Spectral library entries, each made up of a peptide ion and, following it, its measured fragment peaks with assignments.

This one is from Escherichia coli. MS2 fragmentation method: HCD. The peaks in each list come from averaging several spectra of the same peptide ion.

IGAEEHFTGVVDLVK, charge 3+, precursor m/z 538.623
- 101.071|13% [int GA-CO]
- 102.055|12% [immonium E]
- 104.053|12%
- 110.071|52% [immonium H]
- 120.081|100% [immonium F]
- 129.066|12% [int GA]
- 129.102|38% [y(1)-H2O]
- 130.086|39% [y(1)-NH3]
- 136.076|27%
- 143.118|29% [a(2)]
- 147.113|68% [y(1)]
- 157.134|16%
- 171.113|27% [b(2)]
- 175.119|38%
- 176.107|25%
- 183.149|17%
- 185.129|17%
- 185.165|13%
- 187.144|33%
- 197.129|11%
- 207.113|16%
- 211.144|24%
- 215.139|16%
- 221.129|42% [int FT-CO]
- 231.114|13% [int FT-H2O]
- 246.181|26% [y(2)]
- 249.123|16% [int FT]
- 310.213|13%
- 357.250|14%
- 359.266|12% [y(3)]
- 474.293|11% [y(4)]
- 496.215|21%
- 524.210|24%
- 603.327|12%
- 671.276|18%
- 829.346|15%
- 830.498|14% [y(8)]
- 928.414|26%
- 977.568|13% [y(9)]
- 1142.511|29%
Probability: 99%